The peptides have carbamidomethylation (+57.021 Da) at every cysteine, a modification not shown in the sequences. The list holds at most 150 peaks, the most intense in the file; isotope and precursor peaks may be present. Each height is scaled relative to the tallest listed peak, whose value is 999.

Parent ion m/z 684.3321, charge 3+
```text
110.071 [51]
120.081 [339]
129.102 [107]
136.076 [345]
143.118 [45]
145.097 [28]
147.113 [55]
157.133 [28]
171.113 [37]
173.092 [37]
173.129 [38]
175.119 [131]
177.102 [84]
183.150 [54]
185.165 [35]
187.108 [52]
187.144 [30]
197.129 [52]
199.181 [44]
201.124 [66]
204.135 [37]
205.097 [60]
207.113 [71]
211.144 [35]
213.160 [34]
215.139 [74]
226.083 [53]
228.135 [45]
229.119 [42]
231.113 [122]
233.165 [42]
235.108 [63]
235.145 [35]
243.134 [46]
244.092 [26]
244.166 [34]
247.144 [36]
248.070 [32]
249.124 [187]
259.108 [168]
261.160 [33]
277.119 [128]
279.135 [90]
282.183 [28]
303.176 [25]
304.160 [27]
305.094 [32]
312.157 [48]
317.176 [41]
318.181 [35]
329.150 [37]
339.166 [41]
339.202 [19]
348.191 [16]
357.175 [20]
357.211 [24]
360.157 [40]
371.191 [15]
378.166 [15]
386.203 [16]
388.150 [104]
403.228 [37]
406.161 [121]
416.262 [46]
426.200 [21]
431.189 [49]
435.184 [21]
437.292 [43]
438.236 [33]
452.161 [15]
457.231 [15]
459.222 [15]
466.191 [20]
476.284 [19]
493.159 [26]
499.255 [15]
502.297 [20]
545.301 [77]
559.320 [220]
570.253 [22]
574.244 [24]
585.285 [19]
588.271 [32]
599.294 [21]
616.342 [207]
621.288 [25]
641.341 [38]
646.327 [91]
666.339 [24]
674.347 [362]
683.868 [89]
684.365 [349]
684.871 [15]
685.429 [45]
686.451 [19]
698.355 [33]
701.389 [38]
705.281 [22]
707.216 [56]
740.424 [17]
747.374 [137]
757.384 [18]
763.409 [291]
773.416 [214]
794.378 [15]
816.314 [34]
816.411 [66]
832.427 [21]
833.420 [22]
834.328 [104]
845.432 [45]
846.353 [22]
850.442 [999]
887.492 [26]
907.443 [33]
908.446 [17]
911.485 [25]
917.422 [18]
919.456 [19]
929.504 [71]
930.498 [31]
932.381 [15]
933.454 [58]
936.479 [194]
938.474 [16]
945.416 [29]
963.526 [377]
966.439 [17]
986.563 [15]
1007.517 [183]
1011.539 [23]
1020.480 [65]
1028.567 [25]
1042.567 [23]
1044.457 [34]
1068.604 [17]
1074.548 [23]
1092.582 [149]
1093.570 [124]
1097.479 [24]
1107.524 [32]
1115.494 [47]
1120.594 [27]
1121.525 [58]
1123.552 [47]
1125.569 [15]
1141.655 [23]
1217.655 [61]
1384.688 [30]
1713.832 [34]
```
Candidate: TAESQGMEPLAYVDGVVER
Chance of being right: 99%
Chemical formula: C87H139N23O32S
Monoisotopic mass: 2049.9677 Da
Share of listed intensity explained: 23%
Bonds covered: 14 of 18
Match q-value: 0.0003
Measured neutral mass: 2049.974 Da
Stretches of unproven order: T1-A2, E3-G6
Fragment annotation:
136.076: imm Y
145.097: a2
173.092: b2
175.119: y1
282.183: internal PLA
304.160: y2
348.191: internal LAY
371.191: internal VDGV
378.166: internal YVD
386.203: y3-NH3
403.228: y3
435.184: internal YVDG
502.297: y4
559.320: y5
574.244: b6
674.347: y6
705.281: b7
773.416: y7
816.314: b8-H2O
834.328: b8
919.456: y8-NH3
936.479: y8
1007.517: y9
1044.457: b10
1097.479: b11-H2O
1115.494: b11
1120.594: y10
1217.655: y11
Probably co-isolated: EFEISFAEIQR, 2+, precursor 684.84. Ions: b2 277.119, y2 303.176, b3 406.161, y3 416.262, y4 545.301, y5 616.342, y6 763.409, y7 850.442, y8 963.526

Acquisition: The protein sample was treated with trypsin for digestion. Data acquired on Orbitrap Exploris 480.